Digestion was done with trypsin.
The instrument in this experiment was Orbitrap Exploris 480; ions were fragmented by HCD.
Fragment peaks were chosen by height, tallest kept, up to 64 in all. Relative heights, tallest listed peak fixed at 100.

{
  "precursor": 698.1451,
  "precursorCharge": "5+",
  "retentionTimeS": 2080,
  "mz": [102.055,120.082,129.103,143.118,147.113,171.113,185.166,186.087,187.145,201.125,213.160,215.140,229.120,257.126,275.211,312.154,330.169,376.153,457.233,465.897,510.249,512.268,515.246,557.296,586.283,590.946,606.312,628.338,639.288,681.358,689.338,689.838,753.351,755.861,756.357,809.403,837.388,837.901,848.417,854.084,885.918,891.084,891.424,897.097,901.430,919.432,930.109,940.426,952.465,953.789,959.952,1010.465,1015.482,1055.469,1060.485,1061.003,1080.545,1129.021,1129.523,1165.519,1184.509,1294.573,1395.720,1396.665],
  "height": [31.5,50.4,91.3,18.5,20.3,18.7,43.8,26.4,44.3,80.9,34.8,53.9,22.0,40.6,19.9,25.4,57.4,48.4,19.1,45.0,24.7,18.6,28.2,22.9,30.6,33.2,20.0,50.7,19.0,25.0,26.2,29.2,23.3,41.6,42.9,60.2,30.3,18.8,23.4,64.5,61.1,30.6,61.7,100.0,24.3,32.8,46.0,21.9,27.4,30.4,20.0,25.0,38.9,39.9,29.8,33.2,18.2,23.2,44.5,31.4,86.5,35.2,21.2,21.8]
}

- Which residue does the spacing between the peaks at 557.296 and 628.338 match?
  Delta = 71.042; match: alanine (A) (residue mass 71.037).

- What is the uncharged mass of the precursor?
  From (m/z − 1.00728) × 5 we get 3485.689 Da.

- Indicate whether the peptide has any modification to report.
  None to report.

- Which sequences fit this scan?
  1) ITDIGGAAVEGFVHTTFPYDPSMKNMTEMAKK, high, 99%

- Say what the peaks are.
  E immonium (102.055), F immonium (120.082), y1-H2O (129.103), int IG-CO (143.118), y1 (147.113), int IG (171.113), int GGA (186.087), a2 (187.145), int DI-CO (201.125), b2 (215.140), int DI (229.120), int GGAA (257.126), y2 (275.211), b3-H2O (312.154), b3 (330.169), int PYD (376.153), y12^3+ (465.897), b6 (557.296), y15^3+ (590.946), y10^2+ (606.312), b7 (628.338), b8-H2O (681.358), y12-H2O^2+ (689.338), y12-NH3^2+ (689.838), y13^2+ (755.861), y13^2+ 13C (756.357), y14^2+ (837.388), y22^3+ (854.084), y15^2+ (885.918), y23^3+ (897.097), y24^3+ (930.109), y8 (952.465), y25^3+ (953.789), y28^3+ (1015.482), y18^2+ (1060.485), y9 (1080.545), y19^2+ (1129.021), b22-H2O^2+ (1129.523)
Probably co-isolated: VLEDMGLEFGMR/2 at m/z 698.85, with b2 (213.160), b4 (457.233), y4 (510.249), y7 (809.403), y9 (1055.469), y10 (1184.509)